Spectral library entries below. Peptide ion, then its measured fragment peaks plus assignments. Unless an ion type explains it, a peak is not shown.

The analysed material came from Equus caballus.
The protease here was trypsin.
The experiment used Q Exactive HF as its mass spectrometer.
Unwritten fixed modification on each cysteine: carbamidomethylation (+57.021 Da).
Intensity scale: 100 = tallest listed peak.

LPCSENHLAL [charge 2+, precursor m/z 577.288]
132.1021, 40 "y1"
133.0433, 30 "C(cam) immonium"
183.1494, 47 "a2"
185.1292, 9 "y2-18"
203.1395, 37 "y2"
211.1443, 33 "b2"
371.1737, 9 "b3"
419.6790, 46 "b7^2"
453.2808, 20 "y4"
468.1844, 31 "int(SENH)"
491.1571, 14 "int(CSEN)"
588.2080, 61 "int(PCSEN)"
696.3630, 10 "y6"
701.2932, 67 "b6"
725.2682, 100 "int(PCSENH)"
783.3992, 30 "y7"
810.3511, 32 "a7"
838.3516, 86 "b7"
943.4259, 16 "y8"
Certainty: near certain, 99%

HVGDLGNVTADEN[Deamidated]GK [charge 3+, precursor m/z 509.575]
130.0863, 61 "y1-17"
147.1129, 35 "y1"
172.0720, 9 "int(GN)"
186.1234, 10 "y2-18"
204.1345, 91 "y2"
209.1399, 54 "a2"
237.1350, 52 "b2"
288.1192, 11 "int(TAD)"
319.1615, 69 "y3"
409.1841, 53 "b4"
430.1948, 14 "y4-18"
448.2032, 16 "y4"
494.2736, 14 "a5"
522.2667, 39 "b5"
563.2308, 21 "y5"
579.2884, 57 "b6"
634.2677, 40 "y6"
665.3384, 13 "a7"
693.3333, 100 "b7"
735.3145, 43 "y7"
Certainty: near certain, 99%

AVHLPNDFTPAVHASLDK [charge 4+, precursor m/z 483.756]
130.0866, 37 "y1-17"
143.1183, 25 "a2"
147.1129, 42 "y1"
171.1128, 15 "b2"
262.1399, 26 "y2"
270.1459, 15 "int(TPA)"
290.1615, 27 "b3-18"
308.1720, 100 "b3"
327.1300, 12 "int(PND)"
335.6795, 9 "y6^2"
393.2600, 9 "a4"
405.2242, 16 "int(PAVH)"
421.2561, 50 "b4"
462.2560, 23 "y4"
469.2589, 13 "y9^2"
476.2617, 8 "int(PAVHA)"
533.2919, 29 "y5"
563.2925, 8 "int(PAVHAS)"
670.3520, 33 "y6"
747.3774, 23 "b7"
769.4219, 17 "y7"
840.4588, 20 "y8"
937.5056, 12 "y9"
Certainty: near certain, 99%